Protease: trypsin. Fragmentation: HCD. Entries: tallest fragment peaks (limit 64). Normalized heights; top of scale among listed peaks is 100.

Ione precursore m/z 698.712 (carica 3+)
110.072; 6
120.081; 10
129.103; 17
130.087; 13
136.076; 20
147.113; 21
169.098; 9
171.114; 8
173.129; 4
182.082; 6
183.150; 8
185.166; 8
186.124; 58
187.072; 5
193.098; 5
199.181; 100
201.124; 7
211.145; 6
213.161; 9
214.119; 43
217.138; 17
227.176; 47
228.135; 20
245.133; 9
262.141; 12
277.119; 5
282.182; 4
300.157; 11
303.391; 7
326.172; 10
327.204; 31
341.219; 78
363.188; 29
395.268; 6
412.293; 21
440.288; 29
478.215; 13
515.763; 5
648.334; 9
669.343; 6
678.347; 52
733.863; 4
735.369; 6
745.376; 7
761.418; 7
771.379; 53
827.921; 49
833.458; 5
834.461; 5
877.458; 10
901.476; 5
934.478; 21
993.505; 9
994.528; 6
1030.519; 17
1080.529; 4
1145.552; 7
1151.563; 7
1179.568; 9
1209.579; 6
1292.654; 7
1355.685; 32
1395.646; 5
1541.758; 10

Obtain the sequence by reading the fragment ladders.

The neutral mass is 2093.114 Da for the 3+ precursor at m/z 698.712.

With water plus a proton (19.018) as the starting point, the y ladder from the C-terminus reads:
y1 147.113: +128.095 = K
y2 262.141: +115.028 = D
y3 363.188: +101.047 = T
y4 478.215: +115.027 = D
y? 745.376: +267.161 = an open gap
y? 901.476: +156.100 = R
y? 1030.519: +129.043 = E
y? 1145.552: +115.033 = D
y? 1355.685: +210.133 = a gap that fits L/I + P (order open)
y? 1541.758: +186.073 = a gap that fits W, or A + D, or E + G (order open)
How far from the last y ion to MH+? 552.36 = an open gap

We read the b series from the N-terminus, starting from a proton (1.007):
b2 227.176: +226.169 = a gap consistent with L/I + L/I
b3 341.219: +114.043 = N
b4 440.288: +99.069 = V

Joining the ladders at b 440.288 and y 1541.758: 113.08 = L/I

Reading, N- to C-terminus: [226.169]NVL[186.073][210.133]DER[267.161]DTDK (unresolved stretches are given as masses). Each L may be isoleucine.

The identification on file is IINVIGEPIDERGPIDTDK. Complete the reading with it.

226.169 Da is II, whose residues add up to 226.168.
186.073 Da is GE, whose residues add up to 186.064.
210.133 Da is PI, whose residues add up to 210.137.
267.161 Da is GPI, whose residues add up to 267.158.
Whole peptide: calculated 2093.100 Da, measured 2093.114.

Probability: 0.99
Fragment annotation:
129.103: y(1)-H2O
130.087: y(1)-NH3
147.113: y(1)
171.114: internal-IG
183.150: internal-PI-CO
185.166: internal-VI-CO
186.124: internal-NV-CO
187.072: internal-GE
199.181: a(2)
211.145: internal-PI
213.161: internal-VI
214.119: internal-NV
227.176: b(2)
228.135: internal-IN
262.141: y(2)
300.157: internal-IGE
326.172: internal-PID
327.204: internal-INV
341.219: b(3)
363.188: y(3)
412.293: a(4)
440.288: b(4)
478.215: y(4)
515.763: y(9)++
669.343: y(12)-H2O++
678.347: y(12)++
733.863: y(13)-H2O++
745.376: y(7)
771.379: y(14)++
827.921: y(15)++
877.458: y(16)++
901.476: y(8)
934.478: y(17)++
1030.519: y(9)
1145.552: y(10)
1355.685: y(12)
1541.758: y(14)